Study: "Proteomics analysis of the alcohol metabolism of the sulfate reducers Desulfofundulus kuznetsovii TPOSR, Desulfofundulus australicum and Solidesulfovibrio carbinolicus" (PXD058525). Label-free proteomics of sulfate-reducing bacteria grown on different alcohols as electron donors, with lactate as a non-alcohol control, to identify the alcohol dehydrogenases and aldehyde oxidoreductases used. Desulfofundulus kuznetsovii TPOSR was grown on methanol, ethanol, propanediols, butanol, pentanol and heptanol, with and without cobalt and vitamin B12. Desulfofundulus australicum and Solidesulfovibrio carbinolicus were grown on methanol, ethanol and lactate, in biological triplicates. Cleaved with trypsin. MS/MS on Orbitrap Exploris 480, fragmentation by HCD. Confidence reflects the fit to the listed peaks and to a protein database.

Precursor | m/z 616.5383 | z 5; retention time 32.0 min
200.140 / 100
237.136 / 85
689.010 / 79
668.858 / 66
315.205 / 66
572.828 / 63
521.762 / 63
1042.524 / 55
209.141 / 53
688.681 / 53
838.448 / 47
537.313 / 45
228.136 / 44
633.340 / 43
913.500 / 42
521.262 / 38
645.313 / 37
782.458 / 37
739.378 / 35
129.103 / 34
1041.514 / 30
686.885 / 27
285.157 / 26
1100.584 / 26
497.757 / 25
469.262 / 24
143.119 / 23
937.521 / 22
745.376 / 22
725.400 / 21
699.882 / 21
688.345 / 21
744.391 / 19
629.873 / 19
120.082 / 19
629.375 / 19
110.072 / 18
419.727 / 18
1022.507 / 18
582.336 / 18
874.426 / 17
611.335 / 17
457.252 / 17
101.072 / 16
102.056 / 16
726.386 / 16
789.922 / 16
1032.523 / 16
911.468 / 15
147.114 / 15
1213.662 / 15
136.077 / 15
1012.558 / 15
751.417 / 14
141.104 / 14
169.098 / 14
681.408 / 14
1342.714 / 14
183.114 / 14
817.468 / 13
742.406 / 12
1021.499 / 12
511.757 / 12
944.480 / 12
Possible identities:
- HVPEVAPVHLDAALEQDLAGAKQQFVPAK (90%)
Mods: none
Elemental formula: C139H220N38O41
Calculated monoisotopic mass: 3077.6298 Da
Error: +8.2 ppm
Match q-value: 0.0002
Residues the ladder does not order: H1-V2, P3-A6, P7-A13, G20-K22, Q23-V26, P27-A28
Fragment matches: y1+ (147.114), y3+ (315.205), y7+ (817.468), y10++ (537.313), y11++ (572.828), y12++ (629.375), y13++ (686.885), b2+ (237.136), b6+ (633.340), b13++ (668.858), b14++ (725.400), b15++ (789.922), b17++ (911.468), y1-H2O+ (129.103), y2-H2O+ (200.140), y14-NH3++ (742.406), a2+ (209.141), immonium Q (101.072), immonium E (102.056), immonium H (110.072), immonium F (120.082), y12++ 13C (629.873)
Probably co-isolated: EGRPAVEVVMTVLHAGGK/3 at m/z 617.34, with y6+ (582.336), y7+ (681.408), b7+ (739.378), y8+ (782.458), b8+ (838.448), y9+ (913.500), b9+ (937.521)